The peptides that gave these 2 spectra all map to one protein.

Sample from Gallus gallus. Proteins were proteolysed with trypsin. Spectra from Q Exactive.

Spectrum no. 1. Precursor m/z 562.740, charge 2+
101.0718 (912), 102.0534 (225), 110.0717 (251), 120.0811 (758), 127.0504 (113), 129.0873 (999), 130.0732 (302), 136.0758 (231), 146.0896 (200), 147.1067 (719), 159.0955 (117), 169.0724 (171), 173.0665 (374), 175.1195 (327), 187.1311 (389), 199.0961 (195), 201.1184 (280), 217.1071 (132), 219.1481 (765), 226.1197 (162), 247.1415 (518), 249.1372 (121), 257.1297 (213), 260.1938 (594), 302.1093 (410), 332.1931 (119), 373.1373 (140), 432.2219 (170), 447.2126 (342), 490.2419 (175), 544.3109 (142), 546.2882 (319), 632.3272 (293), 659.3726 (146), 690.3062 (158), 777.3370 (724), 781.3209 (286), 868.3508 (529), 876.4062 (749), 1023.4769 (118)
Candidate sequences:
1) AGQSC(mmts)AADDIK | 99%
Peak annotations: a2 (101.07), y2 (260.19), internal AADD (373.14), y4 (490.24), y6 (632.33), y7 (781.32), y8 (868.35)

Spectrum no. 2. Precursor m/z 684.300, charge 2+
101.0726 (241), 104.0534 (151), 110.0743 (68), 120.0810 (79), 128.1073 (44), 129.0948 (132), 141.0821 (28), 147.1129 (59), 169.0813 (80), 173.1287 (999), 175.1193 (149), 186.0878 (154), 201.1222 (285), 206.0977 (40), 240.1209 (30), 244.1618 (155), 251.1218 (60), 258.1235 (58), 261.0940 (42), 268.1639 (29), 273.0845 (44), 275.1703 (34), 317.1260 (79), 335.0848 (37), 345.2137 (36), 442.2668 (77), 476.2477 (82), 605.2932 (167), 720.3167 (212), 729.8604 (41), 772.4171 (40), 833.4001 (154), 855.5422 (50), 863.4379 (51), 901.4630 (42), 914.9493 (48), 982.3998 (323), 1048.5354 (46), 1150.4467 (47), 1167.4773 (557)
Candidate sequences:
1) TVGQC(mmts)LDETAER | 99%
Peak annotations: imm. Q (101.07), a2 (173.13), y1 (175.12), internal GQ (186.09), b2 (201.12), internal GQC(mmts) (335.08), y4 (476.25), y5 (605.29), y6 (720.32), y7 (833.40), y8 (982.40), y10-NH3 (1150.45), y10 (1167.48)
Probably mixed in: MGQFEDVSQVPK/2 at m/z 682.83, with y1 (147.11), b3 (317.13), y7 (772.42), y8 (901.46), y9 (1048.54)

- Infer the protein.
  Medium-chain acyl-CoA ligase ACSF2, mitochondrial (ACSF2, A0A8V1AJQ5).

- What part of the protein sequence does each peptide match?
  TVGQCLDETAER (264-275), AGQSCAADDIK (747-757).

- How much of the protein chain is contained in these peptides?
  The sequence coverage is 23 of 802 residues, equal to 3%.